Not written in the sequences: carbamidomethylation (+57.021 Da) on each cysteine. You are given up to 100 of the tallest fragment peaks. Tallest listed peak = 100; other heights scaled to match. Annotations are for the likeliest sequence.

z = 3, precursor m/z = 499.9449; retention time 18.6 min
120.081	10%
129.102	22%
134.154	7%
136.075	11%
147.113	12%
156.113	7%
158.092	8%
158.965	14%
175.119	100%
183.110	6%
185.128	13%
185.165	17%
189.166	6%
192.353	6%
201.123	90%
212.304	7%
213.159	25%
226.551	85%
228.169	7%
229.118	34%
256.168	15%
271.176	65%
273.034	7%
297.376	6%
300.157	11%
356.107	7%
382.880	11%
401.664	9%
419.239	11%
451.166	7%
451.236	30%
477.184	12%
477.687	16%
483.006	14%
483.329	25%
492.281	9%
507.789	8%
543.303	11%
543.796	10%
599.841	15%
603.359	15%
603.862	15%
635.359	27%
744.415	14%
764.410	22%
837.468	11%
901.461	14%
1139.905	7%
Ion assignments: 175.119 y1 | 764.410 y6 | 901.461 y7 | 451.236 y7++ | 543.303 y9++ | 599.841 y10++ | 635.359 y11++ | 229.118 b2 | 300.157 b3 | 158.092 y1-NH3 | 837.468 y7-CH4SO | 419.239 y7-CH4SO++ | 603.359 y11-CH4SO++ | 201.123 a2 | 185.128 internal-LA | 256.168 internal-ALA | 603.862 y11-CH4SO++ iso1
Leading candidate: DLALAIHGKEM(+15.99)KR - firm
PTMs: oxidation on M11; Elemental formula: C64H112N20O19S; Calculated monoisotopic mass: 1496.8133 Da; Bond coverage: 6 of 12; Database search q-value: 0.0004; Neutral mass: 1496.813 Da; Residues whose order the peaks leave open: D1-L2, A5-I6, G8-K12

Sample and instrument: The origin of the sample is Fomitopsis pinicola. The protein sample was treated with trypsin for digestion. Mass spectrometer: Orbitrap Exploris 480.